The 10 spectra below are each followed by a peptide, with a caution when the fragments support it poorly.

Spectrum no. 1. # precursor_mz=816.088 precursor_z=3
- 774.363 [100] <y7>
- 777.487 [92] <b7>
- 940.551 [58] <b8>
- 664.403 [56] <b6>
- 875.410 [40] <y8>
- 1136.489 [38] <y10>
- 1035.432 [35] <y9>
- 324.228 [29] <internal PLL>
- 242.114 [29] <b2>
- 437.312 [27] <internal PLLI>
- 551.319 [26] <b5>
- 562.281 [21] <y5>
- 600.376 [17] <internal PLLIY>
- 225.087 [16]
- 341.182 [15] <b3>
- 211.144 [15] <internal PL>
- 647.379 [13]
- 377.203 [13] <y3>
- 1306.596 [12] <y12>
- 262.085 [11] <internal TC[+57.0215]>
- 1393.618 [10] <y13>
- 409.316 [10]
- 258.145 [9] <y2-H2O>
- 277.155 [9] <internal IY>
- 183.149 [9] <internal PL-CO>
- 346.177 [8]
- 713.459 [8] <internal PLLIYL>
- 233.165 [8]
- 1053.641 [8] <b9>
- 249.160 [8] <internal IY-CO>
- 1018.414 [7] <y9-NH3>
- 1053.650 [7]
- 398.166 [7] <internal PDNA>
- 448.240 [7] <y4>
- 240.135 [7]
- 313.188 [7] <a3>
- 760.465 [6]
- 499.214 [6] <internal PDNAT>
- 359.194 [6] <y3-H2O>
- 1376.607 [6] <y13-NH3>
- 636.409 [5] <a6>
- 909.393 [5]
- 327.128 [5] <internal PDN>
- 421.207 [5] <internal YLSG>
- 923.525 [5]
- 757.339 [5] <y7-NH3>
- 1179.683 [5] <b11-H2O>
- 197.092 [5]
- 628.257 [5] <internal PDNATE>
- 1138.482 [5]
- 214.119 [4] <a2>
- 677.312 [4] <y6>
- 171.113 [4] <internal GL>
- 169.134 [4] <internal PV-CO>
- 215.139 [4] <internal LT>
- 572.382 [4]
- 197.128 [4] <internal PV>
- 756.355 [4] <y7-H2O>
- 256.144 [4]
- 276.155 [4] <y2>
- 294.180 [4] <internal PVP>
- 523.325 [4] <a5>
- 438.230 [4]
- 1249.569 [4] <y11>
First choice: [+57.0215]-SPVPLLIYLSGLTC[+57.0215]TPDNATEK 65%

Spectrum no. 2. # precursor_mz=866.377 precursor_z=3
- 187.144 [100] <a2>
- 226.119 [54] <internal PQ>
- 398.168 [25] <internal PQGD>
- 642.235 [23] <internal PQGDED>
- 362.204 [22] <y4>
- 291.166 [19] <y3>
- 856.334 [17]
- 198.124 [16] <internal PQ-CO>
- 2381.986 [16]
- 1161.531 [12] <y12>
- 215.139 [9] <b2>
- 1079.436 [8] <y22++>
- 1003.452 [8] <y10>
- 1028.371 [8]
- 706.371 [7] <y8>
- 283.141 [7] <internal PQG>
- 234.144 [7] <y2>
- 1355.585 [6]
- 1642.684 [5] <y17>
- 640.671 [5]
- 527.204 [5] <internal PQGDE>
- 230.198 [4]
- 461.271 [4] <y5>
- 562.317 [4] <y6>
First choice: TIPQGDEDVDGN[+0.9840]GHGTHC[+57.0215]SGTVAGSK 90%

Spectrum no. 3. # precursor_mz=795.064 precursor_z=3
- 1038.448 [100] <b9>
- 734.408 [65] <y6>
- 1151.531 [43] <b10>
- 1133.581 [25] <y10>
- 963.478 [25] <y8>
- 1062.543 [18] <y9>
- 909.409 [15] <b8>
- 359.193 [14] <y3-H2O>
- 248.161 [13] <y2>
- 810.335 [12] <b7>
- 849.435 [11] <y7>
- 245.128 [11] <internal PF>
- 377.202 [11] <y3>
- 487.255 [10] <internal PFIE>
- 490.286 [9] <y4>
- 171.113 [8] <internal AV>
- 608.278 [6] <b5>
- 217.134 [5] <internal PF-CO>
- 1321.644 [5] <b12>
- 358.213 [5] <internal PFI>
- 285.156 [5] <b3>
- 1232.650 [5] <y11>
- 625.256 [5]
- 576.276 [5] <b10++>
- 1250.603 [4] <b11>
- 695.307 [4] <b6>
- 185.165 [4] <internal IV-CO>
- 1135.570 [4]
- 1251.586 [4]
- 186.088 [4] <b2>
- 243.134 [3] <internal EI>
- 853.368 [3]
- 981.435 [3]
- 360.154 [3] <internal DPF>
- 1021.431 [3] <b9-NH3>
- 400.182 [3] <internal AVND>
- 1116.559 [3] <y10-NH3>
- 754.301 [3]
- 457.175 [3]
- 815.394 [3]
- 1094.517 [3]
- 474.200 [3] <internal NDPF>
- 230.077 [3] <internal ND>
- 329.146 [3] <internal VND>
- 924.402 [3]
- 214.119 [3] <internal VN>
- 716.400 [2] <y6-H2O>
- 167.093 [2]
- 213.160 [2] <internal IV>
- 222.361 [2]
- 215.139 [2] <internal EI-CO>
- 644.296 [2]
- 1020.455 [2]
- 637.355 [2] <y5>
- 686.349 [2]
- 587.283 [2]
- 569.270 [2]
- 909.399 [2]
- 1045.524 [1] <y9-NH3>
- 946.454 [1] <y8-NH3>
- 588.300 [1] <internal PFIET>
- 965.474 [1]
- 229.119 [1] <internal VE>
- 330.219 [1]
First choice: NAVEH[+57.0215]SDVEIVAVNDPFIETK 60%; else NAVE[+57.0215]HSDVEIVAVNDPFIETK 10%

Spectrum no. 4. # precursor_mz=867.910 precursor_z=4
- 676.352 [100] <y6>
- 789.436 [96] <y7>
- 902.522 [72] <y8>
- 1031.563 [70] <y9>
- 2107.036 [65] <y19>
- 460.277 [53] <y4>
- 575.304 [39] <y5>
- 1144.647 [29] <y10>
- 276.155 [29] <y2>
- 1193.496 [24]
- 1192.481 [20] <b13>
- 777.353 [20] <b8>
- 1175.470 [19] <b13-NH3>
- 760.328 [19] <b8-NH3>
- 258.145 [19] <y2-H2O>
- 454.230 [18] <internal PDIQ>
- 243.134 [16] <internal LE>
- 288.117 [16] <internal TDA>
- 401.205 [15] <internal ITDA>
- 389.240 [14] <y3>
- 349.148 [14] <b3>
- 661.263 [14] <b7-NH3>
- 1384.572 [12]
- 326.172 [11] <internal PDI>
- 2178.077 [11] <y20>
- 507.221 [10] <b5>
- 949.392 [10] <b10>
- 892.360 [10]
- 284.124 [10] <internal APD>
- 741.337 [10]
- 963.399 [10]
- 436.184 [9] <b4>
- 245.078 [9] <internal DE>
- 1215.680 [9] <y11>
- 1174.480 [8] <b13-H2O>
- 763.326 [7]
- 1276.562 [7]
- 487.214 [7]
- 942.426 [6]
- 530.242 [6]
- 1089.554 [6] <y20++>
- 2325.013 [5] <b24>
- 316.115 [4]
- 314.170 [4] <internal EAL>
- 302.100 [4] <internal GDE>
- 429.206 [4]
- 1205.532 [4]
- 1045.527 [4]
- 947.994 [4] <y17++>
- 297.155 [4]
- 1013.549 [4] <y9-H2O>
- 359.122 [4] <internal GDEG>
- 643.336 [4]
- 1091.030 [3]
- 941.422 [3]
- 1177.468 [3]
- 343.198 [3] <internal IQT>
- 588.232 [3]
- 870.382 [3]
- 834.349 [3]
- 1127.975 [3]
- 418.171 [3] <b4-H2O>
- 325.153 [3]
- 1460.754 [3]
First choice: YGQSAGNVGDEGGVAPDIQTADEALELITDAIEK and a sodium ion in place of a proton (+21.982 Da), position not fixed by the fragments 90%

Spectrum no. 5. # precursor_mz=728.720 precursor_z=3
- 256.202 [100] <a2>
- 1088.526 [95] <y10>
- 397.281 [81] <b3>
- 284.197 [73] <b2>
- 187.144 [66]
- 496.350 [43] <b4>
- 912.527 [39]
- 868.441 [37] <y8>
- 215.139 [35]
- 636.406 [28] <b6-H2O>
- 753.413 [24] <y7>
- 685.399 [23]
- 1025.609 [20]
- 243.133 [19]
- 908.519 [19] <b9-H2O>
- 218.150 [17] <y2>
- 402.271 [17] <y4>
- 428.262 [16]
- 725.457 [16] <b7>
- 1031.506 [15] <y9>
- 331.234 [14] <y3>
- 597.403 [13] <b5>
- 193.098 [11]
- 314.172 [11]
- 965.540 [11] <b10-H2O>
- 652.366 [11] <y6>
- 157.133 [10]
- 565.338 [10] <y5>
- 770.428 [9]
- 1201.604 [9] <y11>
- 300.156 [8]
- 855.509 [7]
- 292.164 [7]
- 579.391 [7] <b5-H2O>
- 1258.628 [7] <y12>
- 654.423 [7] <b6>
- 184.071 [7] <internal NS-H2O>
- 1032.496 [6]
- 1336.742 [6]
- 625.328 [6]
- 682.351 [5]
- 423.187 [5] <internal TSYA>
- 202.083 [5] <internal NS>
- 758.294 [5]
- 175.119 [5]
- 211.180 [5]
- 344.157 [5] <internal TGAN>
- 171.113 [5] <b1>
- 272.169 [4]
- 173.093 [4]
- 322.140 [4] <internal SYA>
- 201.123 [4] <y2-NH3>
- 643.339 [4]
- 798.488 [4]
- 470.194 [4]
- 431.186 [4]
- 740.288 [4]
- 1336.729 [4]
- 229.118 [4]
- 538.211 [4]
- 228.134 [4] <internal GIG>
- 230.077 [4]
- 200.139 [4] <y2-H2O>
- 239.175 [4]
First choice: [+57.0215]-IILVTGANSGIGYDTSYALAK 90%
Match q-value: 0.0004

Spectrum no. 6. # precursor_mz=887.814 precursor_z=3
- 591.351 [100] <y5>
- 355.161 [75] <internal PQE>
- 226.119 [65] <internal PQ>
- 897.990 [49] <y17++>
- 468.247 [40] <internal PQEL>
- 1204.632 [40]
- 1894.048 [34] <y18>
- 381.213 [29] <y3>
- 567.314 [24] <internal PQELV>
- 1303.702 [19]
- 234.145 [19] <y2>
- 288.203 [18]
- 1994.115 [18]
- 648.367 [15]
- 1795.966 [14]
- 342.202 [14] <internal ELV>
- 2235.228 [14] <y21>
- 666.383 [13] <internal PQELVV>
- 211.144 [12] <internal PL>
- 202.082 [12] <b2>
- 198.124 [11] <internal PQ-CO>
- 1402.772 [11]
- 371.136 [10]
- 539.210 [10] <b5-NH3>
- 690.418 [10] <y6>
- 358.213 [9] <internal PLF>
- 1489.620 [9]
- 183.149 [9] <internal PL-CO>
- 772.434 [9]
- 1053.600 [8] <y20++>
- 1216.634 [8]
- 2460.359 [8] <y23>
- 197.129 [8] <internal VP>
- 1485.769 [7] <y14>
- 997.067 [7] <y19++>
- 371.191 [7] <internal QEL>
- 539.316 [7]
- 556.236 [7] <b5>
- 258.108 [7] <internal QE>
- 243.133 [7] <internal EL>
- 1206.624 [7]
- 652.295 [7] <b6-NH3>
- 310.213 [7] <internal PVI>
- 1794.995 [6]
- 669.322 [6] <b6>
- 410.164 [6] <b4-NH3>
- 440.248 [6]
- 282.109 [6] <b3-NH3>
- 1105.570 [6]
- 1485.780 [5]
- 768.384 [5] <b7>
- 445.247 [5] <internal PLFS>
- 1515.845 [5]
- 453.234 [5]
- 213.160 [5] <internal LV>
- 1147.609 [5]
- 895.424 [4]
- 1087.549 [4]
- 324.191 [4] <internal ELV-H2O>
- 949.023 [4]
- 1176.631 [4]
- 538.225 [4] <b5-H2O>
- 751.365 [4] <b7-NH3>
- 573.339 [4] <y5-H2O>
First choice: SNPQELVVPVIGGH[+57.0215]SGETIVPLFSK 30%; else SNPQELVVPVIGGHSGE[+57.0215]TIVPLFSK 5%

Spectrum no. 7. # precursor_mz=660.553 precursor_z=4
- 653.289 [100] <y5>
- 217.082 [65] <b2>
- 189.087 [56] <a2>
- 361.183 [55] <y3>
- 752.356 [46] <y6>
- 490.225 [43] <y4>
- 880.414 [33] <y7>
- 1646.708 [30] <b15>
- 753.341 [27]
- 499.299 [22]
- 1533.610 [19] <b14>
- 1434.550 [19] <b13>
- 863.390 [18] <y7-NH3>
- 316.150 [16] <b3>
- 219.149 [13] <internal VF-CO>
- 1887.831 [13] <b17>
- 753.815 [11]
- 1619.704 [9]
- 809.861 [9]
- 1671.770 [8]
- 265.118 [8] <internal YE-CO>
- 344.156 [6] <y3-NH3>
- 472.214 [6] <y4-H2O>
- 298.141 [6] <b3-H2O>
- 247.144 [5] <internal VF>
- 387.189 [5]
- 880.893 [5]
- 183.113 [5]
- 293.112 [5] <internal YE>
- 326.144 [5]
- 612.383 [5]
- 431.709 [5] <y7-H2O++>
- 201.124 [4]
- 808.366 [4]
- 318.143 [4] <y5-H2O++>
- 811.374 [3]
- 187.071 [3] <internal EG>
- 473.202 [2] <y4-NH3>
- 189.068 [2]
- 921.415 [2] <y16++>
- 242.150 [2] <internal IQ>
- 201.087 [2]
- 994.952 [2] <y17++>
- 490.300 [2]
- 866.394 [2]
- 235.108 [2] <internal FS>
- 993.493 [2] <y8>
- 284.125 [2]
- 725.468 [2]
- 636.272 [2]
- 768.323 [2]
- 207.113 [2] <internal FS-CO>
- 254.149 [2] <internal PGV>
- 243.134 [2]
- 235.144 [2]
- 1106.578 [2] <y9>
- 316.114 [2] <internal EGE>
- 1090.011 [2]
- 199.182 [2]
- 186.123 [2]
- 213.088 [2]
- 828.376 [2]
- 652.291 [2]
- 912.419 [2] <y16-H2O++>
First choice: SEVFSTFSDNQPGVLIQVYEGER plus a calcium ion in place of two protons (+37.947 Da), site not determined 90%

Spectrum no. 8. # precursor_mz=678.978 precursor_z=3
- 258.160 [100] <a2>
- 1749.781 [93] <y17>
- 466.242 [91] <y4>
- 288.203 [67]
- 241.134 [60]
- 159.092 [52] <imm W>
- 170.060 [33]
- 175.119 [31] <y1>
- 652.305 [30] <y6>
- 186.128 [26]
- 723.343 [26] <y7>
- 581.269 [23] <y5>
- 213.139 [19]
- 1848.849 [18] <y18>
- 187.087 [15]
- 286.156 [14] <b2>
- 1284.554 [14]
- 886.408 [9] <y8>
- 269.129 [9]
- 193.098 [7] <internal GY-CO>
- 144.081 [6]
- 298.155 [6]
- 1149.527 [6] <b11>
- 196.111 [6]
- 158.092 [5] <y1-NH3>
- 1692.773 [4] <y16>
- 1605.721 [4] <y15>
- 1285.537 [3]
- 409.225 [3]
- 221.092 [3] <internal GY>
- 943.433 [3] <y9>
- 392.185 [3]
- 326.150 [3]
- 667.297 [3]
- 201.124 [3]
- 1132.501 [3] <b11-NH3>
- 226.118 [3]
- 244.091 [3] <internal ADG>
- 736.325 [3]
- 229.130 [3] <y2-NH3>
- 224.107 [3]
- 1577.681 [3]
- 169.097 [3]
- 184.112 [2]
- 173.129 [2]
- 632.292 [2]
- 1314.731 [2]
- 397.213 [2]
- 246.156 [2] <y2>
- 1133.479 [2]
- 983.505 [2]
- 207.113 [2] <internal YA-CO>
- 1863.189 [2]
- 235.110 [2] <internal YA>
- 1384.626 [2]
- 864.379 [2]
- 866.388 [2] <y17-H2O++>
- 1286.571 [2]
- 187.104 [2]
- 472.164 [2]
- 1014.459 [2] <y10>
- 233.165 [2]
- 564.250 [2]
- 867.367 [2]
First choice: WVGSVNELNAGYAADGYAR, carrying a sodium ion in place of a proton (+21.982 Da) at an undetermined site 90%

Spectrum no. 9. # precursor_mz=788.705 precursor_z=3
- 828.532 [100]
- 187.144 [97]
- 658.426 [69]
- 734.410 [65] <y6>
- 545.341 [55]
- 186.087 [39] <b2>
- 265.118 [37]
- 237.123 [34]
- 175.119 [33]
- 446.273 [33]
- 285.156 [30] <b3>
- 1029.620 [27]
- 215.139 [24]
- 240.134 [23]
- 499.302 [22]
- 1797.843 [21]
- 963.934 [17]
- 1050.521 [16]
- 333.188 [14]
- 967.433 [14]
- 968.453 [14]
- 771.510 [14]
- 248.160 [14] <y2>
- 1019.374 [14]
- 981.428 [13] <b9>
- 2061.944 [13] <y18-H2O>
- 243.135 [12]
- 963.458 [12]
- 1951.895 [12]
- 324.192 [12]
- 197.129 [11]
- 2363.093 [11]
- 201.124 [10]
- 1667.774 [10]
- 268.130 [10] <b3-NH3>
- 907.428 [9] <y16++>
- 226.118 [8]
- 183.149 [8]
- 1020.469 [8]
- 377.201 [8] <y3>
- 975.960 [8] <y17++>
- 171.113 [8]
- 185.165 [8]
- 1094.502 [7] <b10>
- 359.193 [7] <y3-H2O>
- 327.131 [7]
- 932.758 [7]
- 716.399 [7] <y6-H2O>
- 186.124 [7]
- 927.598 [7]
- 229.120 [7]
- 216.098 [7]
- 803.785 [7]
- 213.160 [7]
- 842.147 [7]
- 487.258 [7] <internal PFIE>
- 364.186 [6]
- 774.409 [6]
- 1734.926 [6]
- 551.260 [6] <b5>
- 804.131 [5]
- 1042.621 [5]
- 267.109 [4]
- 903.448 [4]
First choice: NAVEHSDVEIVAVNDPFIETK with a calcium ion in place of two protons (+37.947 Da) (unlocalised) 40%

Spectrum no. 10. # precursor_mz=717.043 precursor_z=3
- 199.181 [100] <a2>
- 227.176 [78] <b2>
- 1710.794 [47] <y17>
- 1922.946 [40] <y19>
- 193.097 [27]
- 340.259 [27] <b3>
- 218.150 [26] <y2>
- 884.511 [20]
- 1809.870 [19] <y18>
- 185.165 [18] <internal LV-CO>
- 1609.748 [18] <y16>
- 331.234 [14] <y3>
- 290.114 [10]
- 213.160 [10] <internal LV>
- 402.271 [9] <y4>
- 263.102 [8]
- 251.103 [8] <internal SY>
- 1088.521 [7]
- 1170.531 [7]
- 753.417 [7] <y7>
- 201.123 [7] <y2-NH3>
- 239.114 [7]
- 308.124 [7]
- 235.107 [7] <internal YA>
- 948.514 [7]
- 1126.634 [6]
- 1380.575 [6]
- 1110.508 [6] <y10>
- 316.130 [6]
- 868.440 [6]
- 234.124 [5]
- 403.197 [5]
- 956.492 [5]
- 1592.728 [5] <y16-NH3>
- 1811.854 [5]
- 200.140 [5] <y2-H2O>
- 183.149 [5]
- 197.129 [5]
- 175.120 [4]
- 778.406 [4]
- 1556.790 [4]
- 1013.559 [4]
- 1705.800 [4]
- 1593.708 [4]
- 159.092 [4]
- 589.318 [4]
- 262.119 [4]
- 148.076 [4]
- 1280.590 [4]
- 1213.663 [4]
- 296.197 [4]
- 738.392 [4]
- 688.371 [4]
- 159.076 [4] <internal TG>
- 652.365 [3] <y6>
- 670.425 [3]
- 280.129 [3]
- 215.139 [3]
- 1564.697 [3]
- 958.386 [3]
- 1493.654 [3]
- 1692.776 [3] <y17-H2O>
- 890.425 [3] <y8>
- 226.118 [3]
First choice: IILVTGANSGIGYDTSYALAK + a sodium ion in place of a proton (+21.982 Da) (site open) 90%

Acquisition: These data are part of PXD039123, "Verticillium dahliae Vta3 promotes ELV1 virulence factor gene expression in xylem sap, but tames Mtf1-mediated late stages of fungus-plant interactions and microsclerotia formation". Sample origin: Verticillium dahliae JR2. The enzyme used for digestion was trypsin. Acquired on Q Exactive HF. Where isotope peaks gave a fragment's charge, it was converted to its singly charged m/z.